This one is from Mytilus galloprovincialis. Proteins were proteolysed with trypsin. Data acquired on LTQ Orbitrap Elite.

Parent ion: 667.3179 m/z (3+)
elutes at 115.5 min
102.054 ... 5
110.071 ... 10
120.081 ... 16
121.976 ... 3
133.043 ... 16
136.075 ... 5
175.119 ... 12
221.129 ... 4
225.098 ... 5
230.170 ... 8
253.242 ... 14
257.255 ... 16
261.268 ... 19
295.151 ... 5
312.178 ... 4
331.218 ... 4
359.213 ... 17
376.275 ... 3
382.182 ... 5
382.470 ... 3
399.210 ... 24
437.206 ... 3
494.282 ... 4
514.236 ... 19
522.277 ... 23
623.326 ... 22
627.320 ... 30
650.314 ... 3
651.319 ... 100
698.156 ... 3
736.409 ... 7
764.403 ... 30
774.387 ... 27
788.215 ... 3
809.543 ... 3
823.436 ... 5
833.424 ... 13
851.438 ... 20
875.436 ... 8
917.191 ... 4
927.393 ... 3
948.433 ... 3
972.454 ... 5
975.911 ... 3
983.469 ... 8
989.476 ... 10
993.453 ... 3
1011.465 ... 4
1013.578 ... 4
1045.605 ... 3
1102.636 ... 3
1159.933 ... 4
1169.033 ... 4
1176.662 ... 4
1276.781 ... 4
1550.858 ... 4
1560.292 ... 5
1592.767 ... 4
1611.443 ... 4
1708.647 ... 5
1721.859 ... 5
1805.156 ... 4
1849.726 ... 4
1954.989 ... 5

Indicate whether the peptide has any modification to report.
Yes, list a TMT 6/10/11-plex tag on the N-terminus and carbamidomethylation on C6.

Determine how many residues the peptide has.
Its length is 14 residues.

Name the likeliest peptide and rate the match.
#1 [+229.1629]-EYEISC[+57.0215]NTFLDSHR: almost certain, 99%

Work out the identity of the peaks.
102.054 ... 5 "E immonium"
110.071 ... 10 "H immonium"
120.081 ... 16 "F immonium"
121.976 ... 3 "?"
133.043 ... 16 "C(cam) immonium"
136.075 ... 5 "Y immonium"
175.119 ... 12 "y1"
221.129 ... 4 "?"
225.098 ... 5 "int SH"
230.170 ... 8 "intact tag"
253.242 ... 14 "?"
257.255 ... 16 "?"
261.268 ... 19 "?"
295.151 ... 5 "y2-NH3"
312.178 ... 4 "y2"
331.218 ... 4 "a1"
359.213 ... 17 "b1"
376.275 ... 3 "?"
382.182 ... 5 "y3-NH3"
382.470 ... 3 "?"
399.210 ... 24 "y3"
437.206 ... 3 "?"
494.282 ... 4 "a2"
514.236 ... 19 "y4"
522.277 ... 23 "b2"
623.326 ... 22 "a3"
627.320 ... 30 "y5"
650.314 ... 3 "?"
651.319 ... 100 "b3"
698.156 ... 3 "?"
736.409 ... 7 "a4"
764.403 ... 30 "b4"
774.387 ... 27 "y6"
788.215 ... 3 "?"
809.543 ... 3 "?"
823.436 ... 5 "a5"
833.424 ... 13 "b5-H2O"
851.438 ... 20 "b5"
875.436 ... 8 "y7"
917.191 ... 4 "?"
927.393 ... 3 "?"
948.433 ... 3 "?"
972.454 ... 5 "y8-NH3"
975.911 ... 3 "?"
983.469 ... 8 "a6"
989.476 ... 10 "y8"
993.453 ... 3 "b6-H2O"
1011.465 ... 4 "b6"
1013.578 ... 4 "?"
1045.605 ... 3 "?"
1102.636 ... 3 "?"
1159.933 ... 4 "?"
1169.033 ... 4 "?"
1176.662 ... 4 "?"
1276.781 ... 4 "?"
1550.858 ... 4 "?"
1560.292 ... 5 "?"
1592.767 ... 4 "?"
1611.443 ... 4 "?"
1708.647 ... 5 "?"
1721.859 ... 5 "?"
1805.156 ... 4 "?"
1849.726 ... 4 "?"
1954.989 ... 5 "?"

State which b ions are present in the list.
b1, b2, b3, b4, b5 and b6.

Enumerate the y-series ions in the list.
y1, y2, y3, y4, y5, y6, y7 and y8.

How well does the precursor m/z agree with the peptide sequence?
With a calculated m/z of 667.3176, the error comes to +0.5 ppm.